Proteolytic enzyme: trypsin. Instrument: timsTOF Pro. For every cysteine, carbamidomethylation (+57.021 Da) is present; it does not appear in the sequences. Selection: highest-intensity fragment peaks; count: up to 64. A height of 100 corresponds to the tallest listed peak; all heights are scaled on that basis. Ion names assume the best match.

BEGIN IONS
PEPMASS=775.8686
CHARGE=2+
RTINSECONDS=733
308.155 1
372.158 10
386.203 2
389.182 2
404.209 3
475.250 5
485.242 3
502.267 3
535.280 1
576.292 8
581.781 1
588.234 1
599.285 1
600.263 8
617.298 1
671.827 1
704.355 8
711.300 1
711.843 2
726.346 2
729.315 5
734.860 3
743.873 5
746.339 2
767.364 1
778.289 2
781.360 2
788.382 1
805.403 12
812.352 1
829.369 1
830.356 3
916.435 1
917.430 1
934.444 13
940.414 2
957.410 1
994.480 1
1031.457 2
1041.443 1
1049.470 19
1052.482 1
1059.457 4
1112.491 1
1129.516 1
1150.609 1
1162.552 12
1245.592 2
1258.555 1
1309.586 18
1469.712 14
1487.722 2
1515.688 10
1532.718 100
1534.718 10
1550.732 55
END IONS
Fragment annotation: b3-17 = 372.158; y3-18 = 386.203; b3 = 389.182; y3 = 404.209; y4 = 475.250; b4-17 = 485.242; b4 = 502.267; y5 = 576.292; y10^2+ = 581.781; b5-18 = 599.285; b5-17 = 600.263; b5 = 617.298; y6 = 704.355; y12^2+ = 711.843; b6-17 = 729.315; precursor-64^2+ = 743.873; b6 = 746.339; precursor-17^2+ = 767.364; y7-17 = 788.382; y7 = 805.403; b7-18 = 829.369; b7-17 = 830.356; y8-18 = 916.435; y8 = 934.444; y9-18 = 1031.457; y9 = 1049.470; b9-17 = 1059.457; b10-18 = 1129.516; y10 = 1162.552; y11-64 = 1245.592; b11-18 = 1258.555; y11 = 1309.586; precursor = 1550.732
Likeliest peptide: QLM[+15.9949]LDETQTAEQK
ID confidence: 99%
PTMs: oxidation on M3; Chemical formula: C63H107N17O26S; Calculated mass: 1549.7294 Da; Matched intensity: 57%; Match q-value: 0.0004; Neutral mass: 1549.723 Da; Order taken from the database: E11-K13